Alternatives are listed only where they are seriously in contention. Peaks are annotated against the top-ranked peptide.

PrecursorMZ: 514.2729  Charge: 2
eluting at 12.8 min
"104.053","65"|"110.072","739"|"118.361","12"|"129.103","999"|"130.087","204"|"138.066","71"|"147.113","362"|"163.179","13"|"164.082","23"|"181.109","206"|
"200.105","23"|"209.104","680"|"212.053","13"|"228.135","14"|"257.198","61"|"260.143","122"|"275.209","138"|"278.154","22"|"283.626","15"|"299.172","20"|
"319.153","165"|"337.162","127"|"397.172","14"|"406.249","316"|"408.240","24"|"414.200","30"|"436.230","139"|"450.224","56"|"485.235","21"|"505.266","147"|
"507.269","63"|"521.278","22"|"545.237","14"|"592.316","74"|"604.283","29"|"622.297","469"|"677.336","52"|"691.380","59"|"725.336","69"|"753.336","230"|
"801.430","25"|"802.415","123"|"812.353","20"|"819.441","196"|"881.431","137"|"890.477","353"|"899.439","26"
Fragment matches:
y1 +K 147.113
y2 +K 275.209
y3 +M 406.249
y4 +D 521.278
y5 +A 592.316
y6 +V 691.380
y7 +Q 819.441
y8 +A 890.477
b2 +HA 209.104
b3 +Q 337.162
b4 +V 436.230
b5 +A 507.269
b6 +D 622.297
b7 +M 753.336
b8 +K 881.431
y1-H2O 129.103
y1-NH3 130.087
y2-H2O 257.198
y7-H2O 801.430
y7-NH3 802.415
b3-H2O 319.153
b6-H2O 604.283
a2 181.109
precursor-H2O 2+ 505.266
AQ internal 200.105
QV internal 228.135
MK internal 260.143
AQV internal 299.172
QVAD internal 414.200
immonium M 104.053
immonium H 110.072
Call: HAQVADMKK, probability 99%
PTMs: none; Chemical formula: C43H74N14O13S; Calculated monoisotopic mass: 1026.5280 Da; Mass error: +3.1 ppm; Matched intensity: 93%; Cleavages seen: 8 of 8; Stretches of unproven order: none

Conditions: The sample under study is from Homo sapiens. Recorded for this sample: strain: HUVEC; material: endothelial cell lysate immunoprecipitate; treatment: VEGF; time: 30 min; extract: control IP (mouse IgG); method: nanoLC-MS/MS Q Exactive, label-free DDA. Fragmentation type: HCD.